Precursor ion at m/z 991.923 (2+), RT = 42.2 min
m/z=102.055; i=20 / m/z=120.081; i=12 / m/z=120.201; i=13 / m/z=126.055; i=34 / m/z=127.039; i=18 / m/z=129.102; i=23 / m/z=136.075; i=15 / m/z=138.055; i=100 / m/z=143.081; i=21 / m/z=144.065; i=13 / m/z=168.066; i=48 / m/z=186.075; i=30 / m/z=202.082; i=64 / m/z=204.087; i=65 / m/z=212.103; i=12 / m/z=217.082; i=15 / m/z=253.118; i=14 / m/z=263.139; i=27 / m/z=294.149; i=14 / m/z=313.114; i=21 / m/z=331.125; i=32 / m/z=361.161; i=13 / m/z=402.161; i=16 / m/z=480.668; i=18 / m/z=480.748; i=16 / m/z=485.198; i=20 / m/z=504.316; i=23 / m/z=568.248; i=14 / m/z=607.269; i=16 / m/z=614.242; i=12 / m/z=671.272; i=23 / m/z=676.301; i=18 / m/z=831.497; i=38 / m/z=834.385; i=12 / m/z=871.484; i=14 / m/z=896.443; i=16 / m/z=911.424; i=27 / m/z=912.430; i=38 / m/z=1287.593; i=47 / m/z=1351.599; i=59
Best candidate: NSEATEPNNQNIDDFM[Oxidation]K
Confidence: strong
Other possibilities: none found
Theoretical neutral mass: 1981.8323 Da; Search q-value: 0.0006; Protein: EG:100G10.1 protein (EG:100G10.1, O76861); Species: Drosophila melanogaster; Observed mass: 1981.831 Da
Marked peaks: {"immonium E": 102.06, "immonium F": 120.08, "y1-H2O": 129.10, "b2": 202.08, "y2": 294.15, "b3-H2O": 313.11, "b3": 331.13, "b4": 402.16, "b5-H2O": 485.20, "int. PNNQN": 568.25, "y5-CH4SO": 607.27, "b6-H2O": 614.24, "y5": 671.27, "y11²⁺": 676.30, "y11-CH4SO": 1287.59, "y11": 1351.60}

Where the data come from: In terms of species, the sample is from Drosophila melanogaster. Proteolysis was carried out with trypsin. For these measurements the instrument was Q Exactive and fragmentation was done by HCD.